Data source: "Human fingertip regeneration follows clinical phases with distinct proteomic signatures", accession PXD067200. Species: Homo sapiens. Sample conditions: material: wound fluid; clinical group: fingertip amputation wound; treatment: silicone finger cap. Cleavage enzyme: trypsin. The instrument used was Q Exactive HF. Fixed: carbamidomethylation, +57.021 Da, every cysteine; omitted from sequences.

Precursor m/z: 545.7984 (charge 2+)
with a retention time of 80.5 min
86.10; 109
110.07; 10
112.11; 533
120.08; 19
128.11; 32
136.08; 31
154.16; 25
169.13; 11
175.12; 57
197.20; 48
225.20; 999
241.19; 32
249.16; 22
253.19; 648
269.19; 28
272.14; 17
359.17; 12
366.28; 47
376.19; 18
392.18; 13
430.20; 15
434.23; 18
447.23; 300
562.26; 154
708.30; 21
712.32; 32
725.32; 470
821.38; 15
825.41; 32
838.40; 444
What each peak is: [(225.20, "a2"), (253.19, "b2"), (112.11, "a1"), (725.32, "y6"), (838.40, "y7"), (447.23, "y4"), (562.26, "y5"), (86.10, "immonium L/I"), (175.12, "y1"), (366.28, "b3"), (136.08, "immonium Y"), (708.30, "y6-NH3"), (376.19, "y3"), (272.14, "y2-NH3"), (821.38, "y7-NH3"), (430.20, "y4-NH3"), (392.18, "int(IYD)"), (359.17, "y3-NH3")]
Hits:
#1 (+26.02)-LLIYDASNR 0.85
Calculated monoisotopic mass: 1089.5819 Da
Mass error: +0.4 ppm
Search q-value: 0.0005
Neutral mass: 1089.582 Da